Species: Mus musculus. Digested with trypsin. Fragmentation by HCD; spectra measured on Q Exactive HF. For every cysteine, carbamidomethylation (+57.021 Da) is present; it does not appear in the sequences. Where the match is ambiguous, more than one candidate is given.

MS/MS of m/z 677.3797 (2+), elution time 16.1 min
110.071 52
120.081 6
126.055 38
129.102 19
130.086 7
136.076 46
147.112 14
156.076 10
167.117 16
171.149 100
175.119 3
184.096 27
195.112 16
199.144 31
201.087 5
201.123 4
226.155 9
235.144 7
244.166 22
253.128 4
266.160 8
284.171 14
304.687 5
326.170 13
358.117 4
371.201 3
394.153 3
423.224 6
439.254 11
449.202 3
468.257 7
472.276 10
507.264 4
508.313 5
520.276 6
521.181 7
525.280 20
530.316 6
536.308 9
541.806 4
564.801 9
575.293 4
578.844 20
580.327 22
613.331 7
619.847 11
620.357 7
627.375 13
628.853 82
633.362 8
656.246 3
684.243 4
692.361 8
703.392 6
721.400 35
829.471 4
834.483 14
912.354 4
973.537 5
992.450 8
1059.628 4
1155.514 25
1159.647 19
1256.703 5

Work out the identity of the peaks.
immonium H (110.071) | y1-18 (129.102) | y1-17 (130.086) | y1 (147.112) | a2 (167.117) | b2 (195.112) | y2-18 (266.160) | y2 (284.171) | int(PK[Succinyl]) (326.170) | y3 (371.201) | int(PPK[Succinyl]) (423.224) | int(PK[Succinyl]L) (439.254) | y4 (468.257) | y5-18 (507.264) | b4 (520.276) | y5 (525.280) | int(PPK[Succinyl]L) (536.308) | int(PVGPSH) (575.293) | y10(2+) (580.327) | y11-18(2+) (619.847) | y11(2+) (628.853) | b5 (633.362) | y7-18 (703.392) | y7 (721.400) | b7 (829.471) | y8 (834.483) | y10 (1159.647) | y11 (1256.703)

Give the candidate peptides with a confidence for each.
PPPK[Succinyl]LPVGPSHK
How sure: probable, 90%

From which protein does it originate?
NADH dehydrogenase [ubiquinone] 1 alpha subcomplex subunit 7 (Ndufa7, Q9Z1P6), residues 37 to 48.